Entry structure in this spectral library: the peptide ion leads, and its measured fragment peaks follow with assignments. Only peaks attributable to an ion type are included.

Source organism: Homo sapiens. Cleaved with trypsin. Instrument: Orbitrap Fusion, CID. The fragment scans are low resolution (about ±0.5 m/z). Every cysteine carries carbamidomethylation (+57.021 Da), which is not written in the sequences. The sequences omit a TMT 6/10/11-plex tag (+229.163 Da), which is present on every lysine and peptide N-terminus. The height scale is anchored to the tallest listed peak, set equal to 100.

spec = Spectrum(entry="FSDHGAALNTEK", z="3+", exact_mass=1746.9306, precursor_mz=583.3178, peaks={458.48: (100, "b7^2+"), 572.00: (59, "b9^2+"), 515.09: (42, "b8^2+"), 422.99: (31, "b6^2+"), 720.25: (25, "y4"), 606.34: (15, "y3"), 505.34: (15, "y2"), 387.60: (14, "b5^2+"), 577.47: (14, "precursor-H2O^3+"), 376.36: (11, "y1"), 703.34: (11, "y4-NH3"), 613.66: (9, "b10-H2O^2+ or b10-NH3^2+"), 687.07: (9, "b11^2+"), 833.30: (7, "y5"), 506.43: (6, "y2 M+1"), 716.27: (5, "b4"), 358.77: (5, "b4^2+"), 622.22: (5, "b10^2+"), 607.38: (5, "y3 M+1"), 834.28: (4, "y5 M+1")})
Chance of being right: 0.99

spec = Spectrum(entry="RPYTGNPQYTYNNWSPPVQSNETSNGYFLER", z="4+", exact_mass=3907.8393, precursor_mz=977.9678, peaks={1036.91: (100, "b15^2+"), 911.19: (16, "y16-NH3^2+"), 1183.53: (11, "b18^2+"), 919.09: (11, "y16^2+"), 1027.93: (10, "b15-NH3^2+ or b15-H2O^2+"), 992.97: (9, "b14^2+"), 963.07: (6, "y17^2+"), 564.32: (5, "y4"), 784.31: (3, "y6"), 898.27: (3, "y7"), 785.39: (2, "y6 M+1")})
Chance of being right: 0.99

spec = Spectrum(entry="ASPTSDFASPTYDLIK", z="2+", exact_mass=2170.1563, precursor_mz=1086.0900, peaks={788.39: (100, "b6"), 1383.63: (94, "y10"), 1569.74: (70, "b13"), 1006.47: (67, "b8"), 602.43: (56, "y3"), 1165.39: (43, "y8"), 1795.82: (39, "b15"), 1783.95: (37, "y14"), 935.26: (30, "b7"), 376.27: (28, "y1"), 1093.45: (25, "b9"), 1384.75: (24, "y10 M+1"), 1236.38: (22, "y9"), 1870.70: (20, "y15"), 1682.90: (16, "b14"), 717.39: (15, "y4"), 388.27: (12, "b2"), 1060.44: (12, "y7-H2O"), 489.33: (11, "y2"), 1166.39: (10, "y8 M+1"), 880.60: (9, "y5"), 978.50: (9, "a8"), 1585.85: (9, "y12"), 1498.83: (9, "y11"), 1784.91: (9, "y14 M+1"), 1454.64: (8, "b12"), 1075.32: (8, "b9-H2O"), 1237.35: (7, "y9 M+1"), 907.46: (7, "a7"), 603.39: (7, "y3 M+1"), 1796.77: (7, "b15 M+1")})
Chance of being right: 0.99